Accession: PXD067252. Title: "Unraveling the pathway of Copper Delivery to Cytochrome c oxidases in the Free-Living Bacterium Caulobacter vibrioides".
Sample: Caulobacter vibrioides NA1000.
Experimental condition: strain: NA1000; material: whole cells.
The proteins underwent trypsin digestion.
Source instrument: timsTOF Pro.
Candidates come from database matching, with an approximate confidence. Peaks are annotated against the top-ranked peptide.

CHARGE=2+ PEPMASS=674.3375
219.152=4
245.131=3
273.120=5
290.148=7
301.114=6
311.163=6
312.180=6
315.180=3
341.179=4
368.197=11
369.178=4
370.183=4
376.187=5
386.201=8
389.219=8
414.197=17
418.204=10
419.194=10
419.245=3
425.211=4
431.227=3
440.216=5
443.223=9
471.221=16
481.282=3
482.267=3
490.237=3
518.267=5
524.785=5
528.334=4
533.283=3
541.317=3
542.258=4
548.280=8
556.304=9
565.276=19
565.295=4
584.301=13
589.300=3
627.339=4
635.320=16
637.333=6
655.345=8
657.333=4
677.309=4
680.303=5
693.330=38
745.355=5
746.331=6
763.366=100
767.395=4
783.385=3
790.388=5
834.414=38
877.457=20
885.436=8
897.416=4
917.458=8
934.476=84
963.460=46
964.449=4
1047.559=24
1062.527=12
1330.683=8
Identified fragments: a4 at 273.120, b4 at 301.114, a5 at 386.201, b5 at 414.197, y3 at 418.204, a6 at 443.223, b6 at 471.221, y4 at 565.276, b7 at 584.301, b8-H2O at 637.333, b8 at 655.345, y5 at 693.330, b9 at 783.385, y7 at 877.457, y8-NH3 at 917.458, y8 at 934.476, y9 at 1047.559
ID: GGGELGLAQFNER - 99%
Mods: none
Chemical formula: C57H90N18O20
Theoretical neutral mass: 1346.6579 Da
Error: +1.9 ppm
Source protein: histidine kinase (CCNA_01755, A0A0H3CA83)
Organism: Caulobacter vibrioides
Precursor neutral mass: 1346.660 Da
Residues the ladder does not order: G1-E4, N11-R13